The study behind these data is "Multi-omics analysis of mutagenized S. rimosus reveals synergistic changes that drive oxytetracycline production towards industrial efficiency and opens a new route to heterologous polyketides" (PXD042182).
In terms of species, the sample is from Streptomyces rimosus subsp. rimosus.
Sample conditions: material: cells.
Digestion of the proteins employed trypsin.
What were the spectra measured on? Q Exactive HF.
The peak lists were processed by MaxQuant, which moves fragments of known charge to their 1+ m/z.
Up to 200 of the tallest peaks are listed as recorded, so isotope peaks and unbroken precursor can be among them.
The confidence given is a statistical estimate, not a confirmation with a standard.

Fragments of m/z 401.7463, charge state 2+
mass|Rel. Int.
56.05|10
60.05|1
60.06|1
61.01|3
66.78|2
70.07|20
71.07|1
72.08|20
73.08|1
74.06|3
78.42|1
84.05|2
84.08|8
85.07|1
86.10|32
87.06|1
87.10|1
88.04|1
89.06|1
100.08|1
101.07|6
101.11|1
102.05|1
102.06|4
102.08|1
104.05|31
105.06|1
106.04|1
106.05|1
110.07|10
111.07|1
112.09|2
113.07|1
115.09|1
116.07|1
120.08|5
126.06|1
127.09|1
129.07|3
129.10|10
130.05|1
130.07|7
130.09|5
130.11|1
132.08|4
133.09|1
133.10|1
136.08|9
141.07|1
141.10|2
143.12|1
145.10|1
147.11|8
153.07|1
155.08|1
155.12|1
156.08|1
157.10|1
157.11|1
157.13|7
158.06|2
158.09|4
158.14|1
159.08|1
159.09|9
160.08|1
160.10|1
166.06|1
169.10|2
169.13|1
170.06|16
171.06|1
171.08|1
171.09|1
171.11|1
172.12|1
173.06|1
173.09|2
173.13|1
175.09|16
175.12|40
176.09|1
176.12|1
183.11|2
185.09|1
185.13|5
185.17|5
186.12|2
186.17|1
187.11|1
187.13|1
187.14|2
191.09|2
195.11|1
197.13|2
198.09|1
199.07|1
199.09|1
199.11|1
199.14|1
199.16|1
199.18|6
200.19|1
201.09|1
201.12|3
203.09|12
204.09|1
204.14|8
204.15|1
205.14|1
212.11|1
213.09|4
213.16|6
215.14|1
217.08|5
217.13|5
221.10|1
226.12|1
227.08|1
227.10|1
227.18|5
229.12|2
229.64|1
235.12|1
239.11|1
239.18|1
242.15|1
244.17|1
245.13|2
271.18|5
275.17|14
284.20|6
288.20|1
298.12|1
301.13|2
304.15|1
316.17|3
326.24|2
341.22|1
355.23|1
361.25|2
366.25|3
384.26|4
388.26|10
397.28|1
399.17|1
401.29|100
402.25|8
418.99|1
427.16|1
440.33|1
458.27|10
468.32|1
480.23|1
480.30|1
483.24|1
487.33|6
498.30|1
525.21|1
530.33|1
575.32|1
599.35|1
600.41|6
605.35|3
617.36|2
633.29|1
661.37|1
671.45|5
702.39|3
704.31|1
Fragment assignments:
- 147.11: y1+ +K
- 204.14: y2+ +G
- 275.17: y3+ +A
- 388.26: y4+ +I
- 487.33: y5+ +V
- 244.17: y5++
- 600.41: y6+ +L
- 671.45: y7+ +A
- 203.09: b2+ +MA
- 316.17: b3+ +L
- 599.35: b6+ +VIA
- 129.10: y1-H2O+
- 130.09: y1-NH3+
- 186.12: y2-H2O+
- 187.11: y2-NH3+
- 175.09: a2+
- 242.15: internal IAG
- 284.20: internal ALV
- 326.24: internal LVI
- 341.22: internal VIAG
- 397.28: internal ALVI
- 72.08: imm. V
- 84.08: imm. K-NH3
- 86.10: imm. L/I
- 101.11: imm. K
- 104.05: imm. M
- 73.08: imm. V iso1
- 87.10: imm. L/I iso1
- 105.06: imm. M iso1
- 176.09: a2+ iso1
- 187.13: y2-H2O+ iso1
- 204.09: b2+ iso1
- 205.14: y2+ iso1
Top hit: MALVIAGK
P(correct): 0.99
Precursor error: -0.2 ppm
Taxon: Streptomyces rimosus
Stretches of unproven order: none